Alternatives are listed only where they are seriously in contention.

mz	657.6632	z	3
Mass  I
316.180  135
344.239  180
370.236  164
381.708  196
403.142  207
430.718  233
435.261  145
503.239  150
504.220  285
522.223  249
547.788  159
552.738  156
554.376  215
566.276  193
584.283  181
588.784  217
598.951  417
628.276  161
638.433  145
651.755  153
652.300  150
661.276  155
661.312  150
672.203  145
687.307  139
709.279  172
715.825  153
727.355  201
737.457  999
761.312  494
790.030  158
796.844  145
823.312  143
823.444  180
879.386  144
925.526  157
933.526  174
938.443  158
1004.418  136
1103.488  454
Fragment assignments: y7 737.457; b6 761.312; y9 925.526; b9 1103.488
Call: EKC[+57.0215]EDVWVGMPSPIPVK
Probability correct: 90%
Chemical formula: C88H139N21O26S2
Precursor error: +1.8 ppm
Intensity explained: 25%
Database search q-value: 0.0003
Species: Mus musculus
Order taken from the database: E1-V6, W7-V8, P11-K17

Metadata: This sample is of Mus musculus origin. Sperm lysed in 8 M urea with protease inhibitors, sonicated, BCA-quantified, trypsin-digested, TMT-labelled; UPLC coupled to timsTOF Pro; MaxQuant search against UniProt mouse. Experimental condition: material: sperm from caudal epididymis; time: 8 weeks old; multiplexed genotypes: Tmem232 knockout and wild type. Digestion enzyme: trypsin. The instrument in this experiment was timsTOF Pro. Peaks come from MaxQuant's processed lists, in which most multiply charged fragments are given as 1+.